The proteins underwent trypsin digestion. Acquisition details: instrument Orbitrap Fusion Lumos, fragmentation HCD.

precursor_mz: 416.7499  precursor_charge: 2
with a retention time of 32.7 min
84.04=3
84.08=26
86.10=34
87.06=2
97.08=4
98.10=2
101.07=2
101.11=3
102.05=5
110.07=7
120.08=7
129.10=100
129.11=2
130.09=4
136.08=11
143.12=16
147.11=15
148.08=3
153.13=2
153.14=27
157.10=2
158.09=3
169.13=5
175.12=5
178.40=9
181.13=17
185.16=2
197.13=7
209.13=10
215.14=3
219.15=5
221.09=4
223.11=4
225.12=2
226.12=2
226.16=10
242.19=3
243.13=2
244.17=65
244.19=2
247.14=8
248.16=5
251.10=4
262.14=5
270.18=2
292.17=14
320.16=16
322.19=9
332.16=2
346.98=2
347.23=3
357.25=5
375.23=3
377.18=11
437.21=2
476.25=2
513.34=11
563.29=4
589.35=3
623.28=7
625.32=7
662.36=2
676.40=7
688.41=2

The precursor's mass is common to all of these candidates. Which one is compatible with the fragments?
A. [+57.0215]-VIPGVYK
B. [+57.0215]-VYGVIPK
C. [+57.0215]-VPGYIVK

B, that is, [+57.0215]-VYGVIPK.

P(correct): 0.90
Fragment matches: 147.11 -> y1; 244.17 -> y2; 357.25 -> y3; 513.34 -> y5; 676.40 -> y6; 157.10 -> b1; 320.16 -> b2; 377.18 -> b3; 476.25 -> b4; 130.09 -> y1-NH3; 226.16 -> y2-H2O; 129.10 -> a1; 292.17 -> a2; 221.09 -> internal YG; 270.18 -> internal GVI; 84.08 -> K-NH3 immonium; 86.10 -> L/I immonium; 101.11 -> K immonium; 136.08 -> Y immonium